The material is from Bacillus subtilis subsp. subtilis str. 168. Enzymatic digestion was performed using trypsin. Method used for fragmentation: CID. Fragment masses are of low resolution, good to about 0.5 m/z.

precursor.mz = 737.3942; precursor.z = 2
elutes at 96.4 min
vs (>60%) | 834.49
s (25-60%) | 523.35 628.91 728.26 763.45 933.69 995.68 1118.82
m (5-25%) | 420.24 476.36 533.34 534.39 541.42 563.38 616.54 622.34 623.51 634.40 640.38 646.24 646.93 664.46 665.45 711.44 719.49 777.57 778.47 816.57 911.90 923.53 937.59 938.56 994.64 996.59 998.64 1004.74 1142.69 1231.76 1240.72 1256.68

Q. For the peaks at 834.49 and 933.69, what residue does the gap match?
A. The separation is 99.20, consistent with valine (V) at residue mass 99.07.

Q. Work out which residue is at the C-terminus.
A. Lysine (K)

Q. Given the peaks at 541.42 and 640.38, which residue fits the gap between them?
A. The gap comes to 98.96. The residue that fits is valine (V), residue mass 99.07.

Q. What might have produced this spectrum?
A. ELINAVAEASELSK - almost certain, 99%

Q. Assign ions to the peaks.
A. 476.36 = y4, 523.35 = b5-H2O, 541.42 = b5, 563.38 = y5, 616.54 = y12++, 622.34 = b6-H2O, 634.40 = y6, 640.38 = b6, 711.44 = b7, 728.26 = p-H2O++, 763.45 = y7, 834.49 = y8, 933.69 = y9, 998.64 = b10, 1004.74 = y10, 1231.76 = y12, 1240.72 = b12

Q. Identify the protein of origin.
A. DNA-binding protein HU 1 (hbs, P08821), residues 5 to 18.

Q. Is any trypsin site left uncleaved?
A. No.

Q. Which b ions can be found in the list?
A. b5, b6, b7, b10 and b12.